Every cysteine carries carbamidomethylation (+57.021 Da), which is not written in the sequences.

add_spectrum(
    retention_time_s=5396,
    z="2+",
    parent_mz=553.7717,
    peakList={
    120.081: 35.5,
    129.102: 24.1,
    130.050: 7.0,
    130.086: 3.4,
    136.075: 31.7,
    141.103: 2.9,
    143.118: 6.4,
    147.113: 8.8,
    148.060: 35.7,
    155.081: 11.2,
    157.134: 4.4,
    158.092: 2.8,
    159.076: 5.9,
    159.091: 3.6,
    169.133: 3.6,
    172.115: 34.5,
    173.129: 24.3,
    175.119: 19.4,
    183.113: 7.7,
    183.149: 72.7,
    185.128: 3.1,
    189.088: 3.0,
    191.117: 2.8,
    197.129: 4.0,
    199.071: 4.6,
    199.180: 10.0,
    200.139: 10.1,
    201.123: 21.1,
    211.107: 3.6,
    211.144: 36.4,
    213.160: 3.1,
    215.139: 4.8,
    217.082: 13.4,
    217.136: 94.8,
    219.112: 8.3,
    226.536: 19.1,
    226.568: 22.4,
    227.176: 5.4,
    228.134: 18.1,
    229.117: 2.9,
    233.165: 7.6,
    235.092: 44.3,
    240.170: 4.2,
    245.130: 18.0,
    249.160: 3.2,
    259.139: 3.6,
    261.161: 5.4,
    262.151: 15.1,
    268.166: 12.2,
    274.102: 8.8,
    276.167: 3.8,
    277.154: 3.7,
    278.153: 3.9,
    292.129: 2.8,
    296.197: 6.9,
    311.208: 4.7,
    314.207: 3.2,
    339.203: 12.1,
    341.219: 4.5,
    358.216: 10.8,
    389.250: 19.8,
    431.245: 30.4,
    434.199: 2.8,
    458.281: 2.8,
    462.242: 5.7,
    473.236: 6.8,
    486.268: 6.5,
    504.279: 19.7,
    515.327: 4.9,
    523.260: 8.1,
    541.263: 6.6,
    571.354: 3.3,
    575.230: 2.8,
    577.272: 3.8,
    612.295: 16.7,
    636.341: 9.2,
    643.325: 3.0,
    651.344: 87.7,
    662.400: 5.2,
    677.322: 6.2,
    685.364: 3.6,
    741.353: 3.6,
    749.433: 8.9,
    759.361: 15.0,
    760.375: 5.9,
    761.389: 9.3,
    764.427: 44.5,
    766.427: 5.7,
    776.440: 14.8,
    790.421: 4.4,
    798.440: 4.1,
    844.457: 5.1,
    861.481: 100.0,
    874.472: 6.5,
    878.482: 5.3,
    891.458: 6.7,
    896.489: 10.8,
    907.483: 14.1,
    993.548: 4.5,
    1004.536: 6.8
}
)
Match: TGDPGLAFLSE
Posterior probability: 0.90
Alternative assignments: -
Precursor mass error: -0.3 ppm | Source protein: Vitamin B12-dependent ribonucleotide reductase (Ferpe_0850, H9UBS3) | Protein positions: 302-312 | Organism: Fervidobacterium pennivorans | Measured neutral mass: 1105.529 Da | Order not shown by the fragments: T1-G2, P4-L6
Peaks accounted for: 120.08 (imm(F)) | 130.05 (y(1)-H2O) | 148.06 (y(1)) | 159.08 (b(2)) | 217.08 (y(2)-H2O) | 235.09 (y(2)) | 274.10 (b(3)) | 541.26 (b(6)) | 612.30 (b(7)) | 741.35 (b(8)-H2O) | 759.36 (b(8))

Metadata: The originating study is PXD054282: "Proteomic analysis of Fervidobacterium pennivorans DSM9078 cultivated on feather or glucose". Sample origin: Fervidobacterium pennivorans DSM 9078. The study asks which enzymes the thermophilic anaerobe Fervidobacterium pennivorans DSM 9078 uses to degrade chicken feather keratin. Cells were grown with feather or glucose as the sole carbon source, and both the cellular proteome and the exoproteome were analysed by label-free shotgun proteomics. Sample conditions: strain: DSM 9078; genome: CP003260. The peptides come from proteins digested with trypsin. Measurements were performed with Orbitrap Exploris 480 as the instrument.